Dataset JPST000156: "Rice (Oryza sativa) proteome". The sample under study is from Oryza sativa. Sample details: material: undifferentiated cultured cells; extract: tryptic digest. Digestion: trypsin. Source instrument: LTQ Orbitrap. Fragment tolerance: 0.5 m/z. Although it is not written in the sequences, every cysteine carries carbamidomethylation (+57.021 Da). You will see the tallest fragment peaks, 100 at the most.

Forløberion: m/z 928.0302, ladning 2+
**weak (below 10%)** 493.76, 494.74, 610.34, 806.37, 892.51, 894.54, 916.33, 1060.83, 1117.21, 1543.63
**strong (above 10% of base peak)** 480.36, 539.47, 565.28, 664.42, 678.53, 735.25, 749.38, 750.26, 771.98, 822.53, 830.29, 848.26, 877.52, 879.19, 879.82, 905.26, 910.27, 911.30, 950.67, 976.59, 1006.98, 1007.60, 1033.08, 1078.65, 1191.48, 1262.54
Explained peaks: 539.47 y5, 822.53 y8 +PGE, 950.67 y10 +AG, 1007.60 y11 +G, 1078.65 y12 +A, 1191.48 y13 +L, 1262.54 y14 +A, 480.36 b5, 664.42 b7 +LA, 976.59 b11, 1060.83 y12-H2O, 565.28 a6
Proposed sequence: VPAVLLALAGAGPGEGVAHR, 0.99
PTMs: none
Molecular formula: C83H139N25O23
Bonds covered: 9 of 19
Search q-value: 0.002
Precursor neutral mass: 1854.046 Da
Residues the ladder does not order: V1-L5, P13-E15, G16-R20